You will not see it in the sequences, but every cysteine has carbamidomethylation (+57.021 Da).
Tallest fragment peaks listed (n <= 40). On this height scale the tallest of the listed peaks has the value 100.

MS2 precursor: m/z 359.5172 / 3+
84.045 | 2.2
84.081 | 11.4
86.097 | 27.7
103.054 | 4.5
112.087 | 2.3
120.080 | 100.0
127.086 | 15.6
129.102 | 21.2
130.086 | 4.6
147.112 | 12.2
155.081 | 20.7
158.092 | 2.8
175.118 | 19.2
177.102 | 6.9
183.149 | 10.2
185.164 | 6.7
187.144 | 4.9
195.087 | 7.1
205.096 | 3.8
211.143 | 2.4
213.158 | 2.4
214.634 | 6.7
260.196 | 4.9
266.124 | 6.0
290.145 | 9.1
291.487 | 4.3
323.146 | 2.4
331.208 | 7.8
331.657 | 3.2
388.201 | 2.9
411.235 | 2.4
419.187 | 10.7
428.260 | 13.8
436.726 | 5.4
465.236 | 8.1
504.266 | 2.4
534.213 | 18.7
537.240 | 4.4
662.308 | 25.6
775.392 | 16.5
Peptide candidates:
1) FGPLKDEDR - 99%
Mods: none | Formula: C47H73N13O16 | Backbone bonds with an ion: 8 of 8 | Taxon: Mytilus edulis
Explained peaks: 175.12 y1 | 290.15 y2 | 419.19 y3 | 534.21 y4 | 662.31 y5 | 331.66 y5++ | 775.39 y6 | 388.20 y6++ | 436.73 y7++ | 291.49 y7+++ | 465.24 y8++ | 205.10 b2 | 158.09 y1-NH3 | 323.15 y5-NH3++ | 177.10 a2 | 127.09 int GP-CO | 155.08 int GP | 183.15 int PL-CO | 211.14 int PL | 84.05 imm E-H2O | 84.08 imm K-NH3 | 86.10 imm L/I | 112.09 imm R-NH3 | 120.08 imm F

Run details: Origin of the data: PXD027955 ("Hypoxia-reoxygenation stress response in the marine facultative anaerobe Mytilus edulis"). Origin (species): Mytilus edulis. The proteins underwent trypsin digestion. Source instrument: Q Exactive.